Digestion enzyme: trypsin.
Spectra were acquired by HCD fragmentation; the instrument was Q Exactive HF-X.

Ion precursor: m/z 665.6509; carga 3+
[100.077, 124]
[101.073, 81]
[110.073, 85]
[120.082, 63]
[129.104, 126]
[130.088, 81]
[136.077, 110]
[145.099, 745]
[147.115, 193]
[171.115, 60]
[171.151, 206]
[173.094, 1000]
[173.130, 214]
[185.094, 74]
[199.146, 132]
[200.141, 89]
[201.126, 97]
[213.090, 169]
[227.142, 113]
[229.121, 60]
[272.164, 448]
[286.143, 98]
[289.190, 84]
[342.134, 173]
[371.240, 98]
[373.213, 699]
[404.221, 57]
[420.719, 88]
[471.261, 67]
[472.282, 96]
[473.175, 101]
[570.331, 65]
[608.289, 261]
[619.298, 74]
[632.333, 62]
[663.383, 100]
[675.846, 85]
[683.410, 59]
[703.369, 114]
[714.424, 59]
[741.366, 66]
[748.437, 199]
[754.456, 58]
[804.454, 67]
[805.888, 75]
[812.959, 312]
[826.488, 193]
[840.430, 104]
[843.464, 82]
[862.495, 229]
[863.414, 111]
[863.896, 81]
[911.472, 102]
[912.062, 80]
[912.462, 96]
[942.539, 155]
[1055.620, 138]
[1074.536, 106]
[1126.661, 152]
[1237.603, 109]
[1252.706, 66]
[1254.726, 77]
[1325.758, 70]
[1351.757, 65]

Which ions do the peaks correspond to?
- y1 +K, 147.12
- y3 +AA, 289.19
- y3^2, 145.10
- y4 +D, 404.22
- y6 +LD, 632.33
- y7 +A, 703.37
- y8 +H, 840.43
- y8^2, 420.72
- y9 +A, 911.47
- y10 +Y, 1074.54
- y11 +Y, 1237.60
- y11^2, 619.30
- y12^2 +L, 675.85
- y13^2 +M, 741.37
- y14^2 +E, 805.89
- y16^3 +PD, 608.29
- b2 +AT, 173.09
- y1-H2O, 129.10
- y1-NH3, 130.09
- y2-H2O, 200.14
- y2-NH3, 201.13
- y3-NH3, 272.16
- internal PD-CO, 185.09
- internal PD, 213.09
- internal LD, 229.12
- internal PDE, 342.13
- internal PDEM, 473.18
- H immonium, 110.07
- Y immonium, 136.08

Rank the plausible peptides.
ATPDEMLYYAHALDDAAK
Estimated confidence: near certain